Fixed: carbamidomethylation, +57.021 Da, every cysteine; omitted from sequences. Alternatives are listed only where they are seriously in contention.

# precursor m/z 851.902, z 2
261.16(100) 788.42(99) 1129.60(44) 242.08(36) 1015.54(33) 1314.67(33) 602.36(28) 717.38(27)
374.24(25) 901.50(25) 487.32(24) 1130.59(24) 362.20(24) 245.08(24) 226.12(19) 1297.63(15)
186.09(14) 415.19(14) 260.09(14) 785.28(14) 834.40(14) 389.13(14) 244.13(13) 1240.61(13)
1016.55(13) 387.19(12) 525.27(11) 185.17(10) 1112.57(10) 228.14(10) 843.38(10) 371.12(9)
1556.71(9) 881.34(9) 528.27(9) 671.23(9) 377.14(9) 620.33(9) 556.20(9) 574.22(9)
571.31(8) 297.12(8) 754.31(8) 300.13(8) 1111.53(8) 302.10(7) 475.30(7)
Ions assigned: y2 +NK 261.16 | y3 +I 374.24 | y4 +L 487.32 | y5 +D 602.36 | y6 +D 717.38 | y7 +A 788.42 | y8 +I 901.50 | y9 +N 1015.54 | y10 +N 1129.60 | y12 +GQ 1314.67 | b3 +GSD 260.09 | b4 +E 389.13 | b6 +GQ 574.22 | b15 1556.71 | y2-NH3 244.13 | y10-NH3 1112.57 | y11-NH3 1240.61 | y11-H2O 2+ 620.33 | y12-NH3 1297.63 | b3-H2O 242.08 | b4-H2O 371.12 | b6-H2O 556.20 | b7-NH3 671.23 | b8-NH3 785.28 | precursor-NH3 2+ 843.38 | internal GQ 186.09 | internal NI 228.14 | internal DE 245.08 | internal GQN 300.13 | internal DEG 302.10
Top hit: GSDEGQNNIADDLINK
Certainty: 0.99
Could also be: -
Modifications: none | Elemental formula: C68H111N21O30 | Intensity explained: 77% | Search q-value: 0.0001 | Residues whose order the peaks leave open: G1-D3, G5-Q6

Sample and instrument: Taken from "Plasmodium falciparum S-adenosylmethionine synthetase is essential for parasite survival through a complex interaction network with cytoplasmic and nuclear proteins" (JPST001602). Conditions of this sample: organism: Plasmodium falciparum; strain: NF54; extract: streptavidin pull-down of biotinylated proteins; method: nanoLC-MS/MS Orbitrap Exploris 480 DDA positive mode. Cleaved with trypsin. Method used for fragmentation: HCD.